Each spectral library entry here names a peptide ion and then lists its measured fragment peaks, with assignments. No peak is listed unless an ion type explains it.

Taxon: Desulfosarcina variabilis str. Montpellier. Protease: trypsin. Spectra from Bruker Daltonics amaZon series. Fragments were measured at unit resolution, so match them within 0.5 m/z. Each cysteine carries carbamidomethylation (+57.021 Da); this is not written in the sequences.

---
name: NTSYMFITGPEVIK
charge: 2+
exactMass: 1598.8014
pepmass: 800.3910
peaks:
  359.3: 34  # y(3)
  579.3: 88  # b(5)-H2O
  585.3: 174  # y(5)
  642.5: 1000  # y(6)
  726.3: 66  # b(6)-H2O
  743.5: 327  # y(7)
  791.5: 130  # p-H2O^2+
  839.4: 217  # b(7)-H2O
  856.6: 161  # y(8)
  940.4: 83  # b(8)-H2O
  941.5: 273  # b(8)-NH3
  958.6: 299  # b(8)
  997.5: 85  # b(9)-H2O
  1003.7: 119  # y(9)
  1015.6: 95  # b(9)
  1134.7: 91  # y(10)
  1241.7: 36  # b(11)
  1384.7: 22  # y(12)
  1453.9: 96  # b(13)
Conf.: 99%

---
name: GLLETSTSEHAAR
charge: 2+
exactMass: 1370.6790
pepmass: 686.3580
peaks:
  454.3: 294  # y(4)
  480.2: 164  # y(9)^2+
  583.3: 273  # y(5)
  601.3: 626  # b(6)
  602.2: 185  # b(6) M+1
  677.4: 767  # p-H2O^2+
  678.3: 1000  # p-NH3^2+
  771.4: 179  # y(7)
  858.4: 360  # y(8)
  859.4: 240  # y(8) M+1
  918.4: 168  # b(9)
  959.5: 232  # y(9)
  1088.6: 126  # y(10)
Conf.: 99%

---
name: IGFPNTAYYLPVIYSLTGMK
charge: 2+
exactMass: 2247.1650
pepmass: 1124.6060
peaks:
  529.4: 12  # b(5)
  549.5: 11  # y(5)
  613.4: 16  # b(6)-NH3
  630.5: 16  # b(6)
  636.5: 85  # y(6)
  683.5: 89  # b(7)-H2O
  684.5: 149  # b(7)-NH3
  701.5: 139  # b(7)
  799.6: 124  # y(7)
  846.6: 242  # b(8)-H2O
  864.6: 205  # b(8)
  912.6: 91  # y(8)
  1009.7: 184  # b(9)-H2O
  1027.6: 234  # b(9)
  1108.8: 1000  # y(10)
  1140.7: 100  # b(10)
  1221.9: 564  # y(11)
  1336.8: 55  # b(12)
  1385.0: 547  # y(12)
  1449.9: 75  # b(13)
  1548.0: 562  # y(13)
  1619.0: 114  # y(14)
  1914.2: 21  # b(17)
Conf.: 99%

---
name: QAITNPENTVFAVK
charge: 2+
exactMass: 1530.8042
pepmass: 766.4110
peaks:
  313.1: 50  # b(3)
  317.1: 23  # y(3)
  464.3: 43  # y(4)
  510.3: 73  # b(5)-H2O
  528.3: 53  # b(5)
  550.8: 25  # y(10)-H2O^2+
  559.8: 23  # y(10)^2+
  610.4: 40  # y(11)^2+
  667.0: 61  # y(12)^2+
  757.5: 1000  # p-H2O^2+
  1004.7: 370  # y(9)
  1101.8: 24  # y(10)-NH3
  1118.8: 28  # y(10)
  1219.8: 94  # y(11)
  1286.8: 28  # b(12)
  1368.8: 89  # b(13)-NH3
Conf.: 99%

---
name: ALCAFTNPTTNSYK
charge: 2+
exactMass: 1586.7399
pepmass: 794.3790
peaks:
  310.1: 32  # y(2)
  345.1: 86  # b(3)
  397.3: 97  # y(3)
  416.2: 66  # b(4)
  511.3: 106  # y(4)
  535.3: 74  # a(5)
  563.3: 249  # b(5)
  587.0: 36  # y(10)^2+
  612.2: 131  # y(5)
  636.4: 42  # a(6)
  646.4: 149  # b(6)-H2O
  664.3: 542  # b(6)
  695.4: 32  # y(6)-H2O
  702.4: 498  # y(12)^2+
  713.3: 30  # y(6)
  760.3: 91  # b(7)-H2O
  761.4: 362  # b(7)-NH3
  778.4: 461  # b(7)
  786.3: 1000  # p-NH3^2+
  810.5: 634  # y(7)
  875.4: 35  # b(8)
  924.5: 913  # y(8)
  958.5: 81  # b(9)-H2O
  976.6: 27  # b(9)
  1025.6: 458  # y(9)
  1172.6: 239  # y(10)
  1191.6: 128  # b(11)
  1225.7: 40  # y(11)-H2O
  1243.7: 151  # y(11)
  1278.7: 31  # b(12)
  1441.7: 138  # b(13)
Conf.: 99%

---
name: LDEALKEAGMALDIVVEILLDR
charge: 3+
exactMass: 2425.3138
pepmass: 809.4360
peaks:
  290.0: 311  # y(2)
  403.3: 590  # y(3)
  516.4: 148  # y(4)
  629.4: 215  # y(5)
  758.7: 115  # y(6)
  835.0: 369  # b(16)^2+
  842.5: 65  # a(8)
  857.6: 501  # y(7)
  899.4: 948  # b(17)^2+
  909.4: 151  # b(9)-H2O
  946.9: 390  # b(18)-H2O^2+
  955.9: 144  # b(18)^2+
  956.8: 378  # y(8)
  999.5: 108  # y(18)^2+
  1012.6: 1000  # b(19)^2+
  1069.1: 131  # b(20)^2+
  1127.0: 83  # b(21)^2+
Conf.: 99%